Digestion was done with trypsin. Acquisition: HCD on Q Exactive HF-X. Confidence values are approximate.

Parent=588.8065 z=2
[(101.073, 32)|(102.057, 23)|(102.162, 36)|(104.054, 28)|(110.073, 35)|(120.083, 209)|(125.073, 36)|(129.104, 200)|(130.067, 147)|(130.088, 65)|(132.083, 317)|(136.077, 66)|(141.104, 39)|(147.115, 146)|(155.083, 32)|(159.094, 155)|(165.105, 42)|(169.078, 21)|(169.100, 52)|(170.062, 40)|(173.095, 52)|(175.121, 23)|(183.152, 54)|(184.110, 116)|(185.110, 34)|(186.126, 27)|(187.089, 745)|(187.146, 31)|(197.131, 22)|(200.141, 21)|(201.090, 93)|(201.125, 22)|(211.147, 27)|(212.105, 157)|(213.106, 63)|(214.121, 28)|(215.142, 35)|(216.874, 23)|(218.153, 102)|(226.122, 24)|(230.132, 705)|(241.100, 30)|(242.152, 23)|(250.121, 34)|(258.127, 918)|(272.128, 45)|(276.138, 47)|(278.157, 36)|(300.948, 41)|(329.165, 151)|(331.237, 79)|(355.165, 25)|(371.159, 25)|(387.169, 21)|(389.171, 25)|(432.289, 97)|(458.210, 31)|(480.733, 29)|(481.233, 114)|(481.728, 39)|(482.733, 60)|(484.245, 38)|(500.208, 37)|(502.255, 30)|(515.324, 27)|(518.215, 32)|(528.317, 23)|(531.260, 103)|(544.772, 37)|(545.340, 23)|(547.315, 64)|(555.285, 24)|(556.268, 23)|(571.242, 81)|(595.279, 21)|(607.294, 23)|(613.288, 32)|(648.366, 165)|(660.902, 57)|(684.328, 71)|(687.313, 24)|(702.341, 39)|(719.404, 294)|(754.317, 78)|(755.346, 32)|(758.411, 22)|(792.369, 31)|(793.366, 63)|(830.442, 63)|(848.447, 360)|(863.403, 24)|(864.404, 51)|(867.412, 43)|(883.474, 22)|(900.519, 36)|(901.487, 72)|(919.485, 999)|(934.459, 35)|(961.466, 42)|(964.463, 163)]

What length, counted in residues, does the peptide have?
11 residues in total.

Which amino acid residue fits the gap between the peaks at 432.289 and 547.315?
Observed 115.026, residue mass 115.027, matched to aspartate (D).

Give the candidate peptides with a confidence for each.
AWAEATDTIAK - near certain, 99%

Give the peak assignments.
imm. E (102.057), y1-18 (129.104), y1-17 (130.088), y1 (147.115), int(AT-18) (155.083), imm. W (159.094), int(AT) (173.095), int(TI-28) (187.146), int(TI-18) (197.131), y2-18 (200.141), int(AE) (201.090), y2-17 (201.125), int(TI) (215.142), y2 (218.153), a2 (230.132), b2 (258.127), int(AEA) (272.128), b3 (329.165), y3 (331.237), int(WAE) (387.169), int(ATDT) (389.171), y4 (432.289), b4 (458.210), y10-17^2+ (544.772), y5 (547.315), y6 (648.366), y7 (719.404), y8-18 (830.442), y8 (848.447), y9 (919.485)